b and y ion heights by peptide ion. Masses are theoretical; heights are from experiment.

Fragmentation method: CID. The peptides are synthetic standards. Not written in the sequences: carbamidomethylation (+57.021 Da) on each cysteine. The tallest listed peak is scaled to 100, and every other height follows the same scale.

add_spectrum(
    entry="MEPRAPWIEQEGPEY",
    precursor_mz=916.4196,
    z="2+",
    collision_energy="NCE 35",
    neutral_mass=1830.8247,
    peak_mz=np.array([408.1765,465.1980,514.2442,585.2814,594.2406,682.3341,684.3243,712.8350,722.2991,761.3614,786.3781,825.8827,850.8994,851.3417,868.4134,964.4258,981.4975,1110.5400,1150.5051,1238.5986,1247.5579,1318.5950,1367.6412,1424.6627,1571.7489]),
    relInt=np.array([5.0,6.0,4.0,9.0,5.0,1.0,2.0,2.0,8.0,4.0,100.0,27.0,5.0,12.0,11.0,5.0,20.0,14.0,1.0,11.0,12.0,4.0,15.0,11.0,4.0]),
    label=["y3","y4","b4","b5","y5","b6","b11²⁺","b12²⁺","y6","b13²⁺","y13²⁺","b14²⁺","y14²⁺","y7","b7","y8","b8","b9","y9","b10","y10","y11","b11","b12","y13"]
)

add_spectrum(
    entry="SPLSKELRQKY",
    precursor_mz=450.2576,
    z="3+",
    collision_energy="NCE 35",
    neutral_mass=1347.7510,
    peak_mz=np.array([182.0812,185.0921,298.1761,310.1761,354.2136,385.2082,418.7349,438.2347,482.7823,513.3031,520.2984,526.2984,582.8404,584.3458,594.3358,631.3668,642.3457,707.4199,836.4625]),
    relInt=np.array([9.0,7.0,4.0,1.0,99.0,2.0,4.0,25.0,7.0,3.0,2.0,86.0,100.0,27.0,17.0,9.0,18.0,2.0,3.0]),
    label=["y1","b2","b3","y2","y5²⁺","b4","y6²⁺","y3","y7²⁺","b5","b9²⁺","y8²⁺","y9²⁺","b10²⁺","y4","y10²⁺","b6","y5","y6"]
)

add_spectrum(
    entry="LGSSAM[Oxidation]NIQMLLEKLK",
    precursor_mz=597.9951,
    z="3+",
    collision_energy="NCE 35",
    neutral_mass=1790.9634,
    peak_mz=np.array([171.1128,258.1448,388.2918,416.2140,501.8044,517.3344,563.2494,688.8856,724.4042,767.9202,811.4362,839.9470]),
    relInt=np.array([2.2,2.2,2.2,1.1,2.2,1.1,2.2,23.3,21.1,25.6,100.0,78.9]),
    label=["b2","b3","y3","b5","y8²⁺","y4","b6","y11²⁺","y12²⁺","y13²⁺","y14²⁺","y15²⁺"]
)

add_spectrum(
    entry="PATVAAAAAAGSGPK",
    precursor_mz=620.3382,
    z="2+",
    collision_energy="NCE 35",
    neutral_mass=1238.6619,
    peak_mz=np.array([244.1656,270.1448,301.1870,369.2133,388.2191,400.7167,436.2352,440.2504,445.2405,485.7694,511.2875,516.2776,536.2933,571.8118,582.3246,587.3148,653.3617,658.3519,724.3988,729.3890,795.4359,800.4261,852.4574,871.4632,939.4894,970.5316,996.5109,1071.5793,1142.6165]),
    relInt=np.array([12.5,16.7,18.8,22.9,25.0,4.2,2.1,31.2,75.0,4.2,50.0,77.1,50.0,27.1,62.5,87.5,41.7,93.8,43.8,85.4,47.9,100.0,20.8,91.7,22.9,16.7,4.2,39.6,4.2]),
    label=["y2","b3","y3","b4","y4","y10²⁺","y11²⁺","b5","y5","y12²⁺","b6","y6","y13²⁺","y14²⁺","b7","y7","b8","y8","b9","y9","b10","y10","b11","y11","b12","y12","b13","y13","y14"]
)

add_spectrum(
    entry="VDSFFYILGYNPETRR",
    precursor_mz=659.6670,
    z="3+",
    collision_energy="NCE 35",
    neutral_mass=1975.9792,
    peak_mz=np.array([215.1026,302.1347,468.2383,496.7491,553.2911,596.2715,609.8331,691.3647,764.8990,838.4332,881.9492,939.4626,985.5029]),
    relInt=np.array([4.0,2.0,2.0,14.0,4.0,2.0,9.0,32.0,50.0,15.0,100.0,23.0,2.0]),
    label=["b2","b3","y7²⁺","y8²⁺","y9²⁺","b5","y10²⁺","y11²⁺","y12²⁺","y13²⁺","y14²⁺","y15²⁺","b8"]
)

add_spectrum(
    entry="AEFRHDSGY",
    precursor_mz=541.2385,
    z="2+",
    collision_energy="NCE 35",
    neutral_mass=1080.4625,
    peak_mz=np.array([182.0812,201.0870,239.1026,252.6319,321.1613,326.1347,348.1554,378.6748,422.1908,441.1616,450.7016,504.2565,505.7200,578.2205,641.3154,734.3217,756.3423,843.3744,881.3900,900.3959]),
    relInt=np.array([15.0,12.0,11.0,2.0,2.0,13.0,2.0,25.0,59.0,100.0,96.0,17.0,15.0,13.0,23.0,13.0,52.0,9.0,31.0,9.0]),
    label=["y1","b2","y2","b4²⁺","b5²⁺","y3","b3","b6²⁺","b7²⁺","y4","b8²⁺","b4","y8²⁺","y5","b5","y6","b6","b7","y7","b8"]
)

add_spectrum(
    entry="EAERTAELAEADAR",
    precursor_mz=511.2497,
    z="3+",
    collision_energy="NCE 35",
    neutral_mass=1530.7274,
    peak_mz=np.array([175.1190,201.0870,246.1561,281.1350,316.6536,361.1830,373.1956,394.1827,432.2201,437.7169,450.7247,473.2354,486.2307,550.7646,561.2627,586.2831,587.2784,601.8098,632.2998,643.7966,658.3155,666.3311,679.3151,745.3839,787.3581,874.4265,900.4421,971.4792]),
    relInt=np.array([2.1,5.3,14.7,4.2,14.7,27.4,18.9,3.2,53.7,3.2,29.5,2.1,64.2,31.6,100.0,18.9,2.1,3.2,41.1,6.3,3.2,3.2,2.1,7.4,7.4,3.2,5.3,2.1]),
    label=["y1","b2","y2","y5²⁺","y6²⁺","y3","y7²⁺","b7²⁺","y4","y8²⁺","b8²⁺","y9²⁺","b4","b10²⁺","y5","b11²⁺","b5","y11²⁺","y6","b12²⁺","b6","y12²⁺","b13²⁺","y7","b7","y8","b8","b9"]
)

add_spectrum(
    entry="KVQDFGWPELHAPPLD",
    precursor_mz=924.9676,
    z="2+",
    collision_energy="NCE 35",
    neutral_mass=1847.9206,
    peak_mz=np.array([344.1816,356.2292,441.2344,471.2562,512.2715,600.8060,616.3090,618.3246,649.3304,669.3355,675.3461,704.8541,747.3566,753.3804,762.4145,801.9068,811.3859,858.4489,860.9201,861.4254,891.4570,958.4781,988.5098,1087.5208,1174.5891,1200.6047,1231.6106,1337.6637,1378.6790,1408.7008,1493.7059,1505.7535,1621.7645,1720.8330]),
    relInt=np.array([8.0,2.0,82.0,10.0,8.0,2.0,1.0,6.0,6.0,2.0,3.0,5.0,2.0,6.0,9.0,5.0,5.0,27.0,4.0,42.0,2.0,2.0,61.0,10.0,8.0,8.0,16.0,21.0,19.0,100.0,5.0,1.0,1.0,1.0]),
    label=["y3","b3","y4","b4","y5","b10²⁺","y11²⁺","b5","y6","b11²⁺","b6","b12²⁺","y13²⁺","b13²⁺","y7","b14²⁺","y14²⁺","b15²⁺","y15²⁺","b7","y8","b8","y9","b9","y10","b10","y11","b11","y12","b12","y13","b13","y14","y15"]
)

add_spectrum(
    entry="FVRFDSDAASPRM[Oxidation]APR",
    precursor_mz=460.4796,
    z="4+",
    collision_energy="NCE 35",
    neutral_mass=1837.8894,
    peak_mz=np.array([175.1190,202.1263,247.1441,248.4709,272.1717,301.1606,324.8396,333.1739,343.2088,363.1819,372.2027,376.6899,392.1926,403.2452,415.7187,430.5349,434.2034,450.5581,451.2373,469.7220,486.7558,490.2442,499.5699,505.2405,523.2489,531.5914,544.2693,548.7565,550.3137,555.5999,564.6143,587.7853,597.2829,645.2988,646.3453,665.3406,718.8330,752.3726,867.3995,938.4366]),
    relInt=np.array([4.0,1.0,6.0,1.0,3.0,3.0,6.0,11.0,2.0,9.0,15.0,8.0,4.0,3.0,48.0,4.0,33.0,2.0,66.0,6.0,47.0,3.0,5.0,8.0,6.0,100.0,38.0,3.0,4.0,3.0,21.0,14.0,2.0,1.0,3.0,8.0,1.0,5.0,4.0,1.0]),
    label=["y1","b3²⁺","b2","y6³⁺","y2","y8³⁺","y9³⁺","b5²⁺","y3","y10³⁺","y6²⁺","b6²⁺","y11³⁺","b3","y7²⁺","y12³⁺","b7²⁺","b12³⁺","y8²⁺","b8²⁺","y9²⁺","y4","b13³⁺","b9²⁺","b14³⁺","y14³⁺","y10²⁺","b10²⁺","b4","b15³⁺","y15³⁺","y11²⁺","b11²⁺","y12²⁺","y5","b5","y13²⁺","b6","b7","b8"]
)

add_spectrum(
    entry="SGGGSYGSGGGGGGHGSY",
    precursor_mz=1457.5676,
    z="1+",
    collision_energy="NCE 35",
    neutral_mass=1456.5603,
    peak_mz=np.array([463.1936,520.2150,577.2365,634.2579,691.2794,748.3009,805.3223,892.3544,938.3599,949.3759,995.3813,1112.4392,1132.4402,1189.4617,1199.4712,1256.4927,1276.4938,1313.5142,1370.5356]),
    relInt=np.array([3.0,2.0,1.0,10.0,12.0,13.0,16.0,15.0,2.0,42.0,3.0,23.0,100.0,35.0,9.0,15.0,63.0,39.0,6.0]),
    label=["y4","y5","y6","y7","y8","y9","y10","y11","b13","y12","b14","y13","b15","b16","y14","y15","b17","y16","y17"]
)

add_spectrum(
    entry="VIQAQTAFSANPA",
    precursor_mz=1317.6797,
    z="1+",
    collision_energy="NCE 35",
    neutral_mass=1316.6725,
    peak_mz=np.array([540.3140,606.2882,641.3617,677.3253,712.3988,778.3730,859.4672,906.4316,946.4993,977.4687,1017.5364,1105.5272,1131.5793,1228.6321]),
    relInt=np.array([2.0,2.0,2.0,3.0,7.0,2.0,20.0,1.0,11.0,1.0,20.0,2.0,100.0,5.0]),
    label=["b5","y6","b6","y7","b7","y8","b8","y9","b9","y10","b10","y11","b11","b12"]
)

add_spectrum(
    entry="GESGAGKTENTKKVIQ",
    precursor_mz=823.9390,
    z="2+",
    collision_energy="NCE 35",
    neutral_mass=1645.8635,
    peak_mz=np.array([260.1605,487.3239,587.2784,615.4188,623.3617,644.8282,658.8802,687.3910,688.3260,694.3624,716.4665,730.9070,750.9045,830.5094,931.4116,959.5520,1032.4592,1060.5997,1160.5542,1245.7162,1288.6492,1387.7175]),
    relInt=np.array([1.0,4.0,3.0,1.0,3.0,9.0,2.0,2.0,3.0,26.0,1.0,16.0,100.0,1.0,2.0,2.0,2.0,7.0,5.0,1.0,4.0,3.0]),
    label=["y2","y4","b7","y5","y11²⁺","b13²⁺","y12²⁺","y13²⁺","b8","b14²⁺","y6","y14²⁺","b15²⁺","y7","b10","y8","b11","y9","b12","y11","b13","b14"]
)